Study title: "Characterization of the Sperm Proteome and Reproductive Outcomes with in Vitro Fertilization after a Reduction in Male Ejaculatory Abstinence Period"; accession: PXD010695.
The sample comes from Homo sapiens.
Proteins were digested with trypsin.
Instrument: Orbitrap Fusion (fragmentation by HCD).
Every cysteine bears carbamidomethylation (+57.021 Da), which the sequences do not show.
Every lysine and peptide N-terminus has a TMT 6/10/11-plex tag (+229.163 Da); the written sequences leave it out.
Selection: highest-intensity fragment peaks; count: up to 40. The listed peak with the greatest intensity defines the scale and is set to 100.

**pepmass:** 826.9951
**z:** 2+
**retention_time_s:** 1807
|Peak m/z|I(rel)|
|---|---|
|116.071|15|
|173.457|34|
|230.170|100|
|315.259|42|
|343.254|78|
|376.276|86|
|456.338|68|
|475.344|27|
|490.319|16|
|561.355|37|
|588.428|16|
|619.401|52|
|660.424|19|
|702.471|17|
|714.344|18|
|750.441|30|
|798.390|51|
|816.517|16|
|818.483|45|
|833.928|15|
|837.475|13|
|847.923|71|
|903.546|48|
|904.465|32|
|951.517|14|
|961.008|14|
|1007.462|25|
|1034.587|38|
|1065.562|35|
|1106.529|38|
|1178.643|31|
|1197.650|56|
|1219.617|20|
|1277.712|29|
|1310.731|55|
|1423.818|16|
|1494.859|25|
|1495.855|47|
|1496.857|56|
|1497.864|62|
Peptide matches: {"ILYMSNNLVK": "firm"}
Precursor mass error: +1.2 ppm | Cleavages seen: 9 of 9 | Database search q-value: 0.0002 | Protein: Dynein axonemal light chain 1 (DNAL1, Q4LDG9) | Order not fixed by the main ion series: none
Peak assignments:
230.170,tag ion
315.259,a1
343.254,b1
376.276,y1
456.338,b2
475.344,y2
588.428,y3
619.401,b3
702.471,y4
750.441,b4
816.517,y5
818.483,parent-NH3^2
837.475,b5
903.546,y6
951.517,b6
1034.587,y7
1065.562,b7
1178.643,b8
1197.650,y8
1277.712,b9
1310.731,y9